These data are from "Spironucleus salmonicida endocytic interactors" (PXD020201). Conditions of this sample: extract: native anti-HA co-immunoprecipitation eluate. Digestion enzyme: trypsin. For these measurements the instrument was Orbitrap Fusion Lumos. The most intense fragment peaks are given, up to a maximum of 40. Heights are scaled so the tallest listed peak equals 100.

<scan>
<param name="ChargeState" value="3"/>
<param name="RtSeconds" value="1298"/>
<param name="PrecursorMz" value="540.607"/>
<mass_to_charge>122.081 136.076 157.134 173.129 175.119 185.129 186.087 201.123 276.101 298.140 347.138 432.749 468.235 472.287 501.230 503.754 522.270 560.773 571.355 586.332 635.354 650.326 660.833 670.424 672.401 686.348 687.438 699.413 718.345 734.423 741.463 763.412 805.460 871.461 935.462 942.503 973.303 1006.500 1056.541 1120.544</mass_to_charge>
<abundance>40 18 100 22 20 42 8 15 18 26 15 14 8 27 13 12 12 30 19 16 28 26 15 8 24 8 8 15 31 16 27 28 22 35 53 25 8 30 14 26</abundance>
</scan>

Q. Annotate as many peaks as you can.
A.
y1 175.119
y5 650.326
y6 763.412
y8 935.462
y8^2+ 468.235
y9 1006.500
y9^2+ 503.754
y10 1120.544
y10^2+ 560.773
y12^2+ 660.833
y13^2+ 718.345
b2 185.129
y5-CH4SO 586.332
y6-CH4SO 699.413
y8-CH4SO 871.461
y9-CH4SO 942.503
y10-CH4SO 1056.541
y13-CH4SO^2+ 686.348
a2 157.134
internal SI-CO 173.129
internal NA 186.087
internal SI 201.123

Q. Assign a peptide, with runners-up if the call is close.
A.
* ALDSINAGDIAEM[Oxidation]KR, 99%

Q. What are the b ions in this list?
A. b2.